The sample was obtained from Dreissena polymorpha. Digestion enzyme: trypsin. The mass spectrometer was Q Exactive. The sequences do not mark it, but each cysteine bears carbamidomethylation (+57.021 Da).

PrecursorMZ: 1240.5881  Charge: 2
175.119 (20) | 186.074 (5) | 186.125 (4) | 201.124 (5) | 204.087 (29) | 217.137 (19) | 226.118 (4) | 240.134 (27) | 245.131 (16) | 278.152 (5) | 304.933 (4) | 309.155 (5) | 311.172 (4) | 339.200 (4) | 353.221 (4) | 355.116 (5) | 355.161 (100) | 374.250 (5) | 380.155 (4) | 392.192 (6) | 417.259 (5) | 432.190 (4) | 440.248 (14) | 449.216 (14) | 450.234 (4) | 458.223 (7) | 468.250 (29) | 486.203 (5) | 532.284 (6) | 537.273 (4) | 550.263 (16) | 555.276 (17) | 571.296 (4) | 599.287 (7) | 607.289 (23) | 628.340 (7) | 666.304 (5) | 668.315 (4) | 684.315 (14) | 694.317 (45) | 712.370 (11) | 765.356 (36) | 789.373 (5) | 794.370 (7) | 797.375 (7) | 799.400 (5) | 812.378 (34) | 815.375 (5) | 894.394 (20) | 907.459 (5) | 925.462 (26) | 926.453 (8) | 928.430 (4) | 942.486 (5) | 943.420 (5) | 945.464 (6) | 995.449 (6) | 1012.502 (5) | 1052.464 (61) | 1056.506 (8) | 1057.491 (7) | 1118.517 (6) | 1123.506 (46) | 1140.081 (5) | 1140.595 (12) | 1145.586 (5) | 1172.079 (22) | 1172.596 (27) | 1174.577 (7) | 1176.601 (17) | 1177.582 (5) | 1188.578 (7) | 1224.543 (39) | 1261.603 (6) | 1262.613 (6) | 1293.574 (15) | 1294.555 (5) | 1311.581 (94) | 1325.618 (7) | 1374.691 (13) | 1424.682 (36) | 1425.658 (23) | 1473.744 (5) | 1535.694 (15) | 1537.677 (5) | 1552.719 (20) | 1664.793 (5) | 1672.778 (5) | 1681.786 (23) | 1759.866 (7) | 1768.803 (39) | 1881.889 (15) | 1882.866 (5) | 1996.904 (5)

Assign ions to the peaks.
[(201.12, "int. LS"), (217.14, "a2"), (240.13, "int. PAA"), (245.13, "b2"), (278.15, "y2"), (355.16, "int. PAAD"), (392.19, "y3"), (432.19, "y4-NH3"), (449.22, "y4"), (458.22, "int. LSEQ"), (550.26, "y5"), (555.28, "int. PAADLS"), (599.29, "b6"), (607.29, "y6"), (694.32, "y7"), (712.37, "b7"), (765.36, "y8"), (799.40, "b8"), (894.39, "y9"), (928.43, "b9"), (995.45, "y10"), (1052.46, "y11"), (1056.51, "b10"), (1118.52, "y23++"), (1123.51, "y12"), (1224.54, "y13"), (1293.57, "y14-H2O"), (1294.56, "y14-NH3"), (1311.58, "y14"), (1424.68, "y15"), (1535.69, "y16-NH3"), (1552.72, "y16"), (1681.79, "y17"), (1768.80, "y18"), (1881.89, "y19"), (1996.90, "y20")]

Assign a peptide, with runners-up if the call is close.
IMPAADLSEQISTAGTEASGTGNMK, confident

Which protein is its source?
Alpha-1,4 glucan phosphorylase (DPMN_089197, A0A9D4KVI1), residues 576 to 600; number of other genes with the same peptide: 1.

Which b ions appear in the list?
b2, b6, b7, b8, b9 and b10.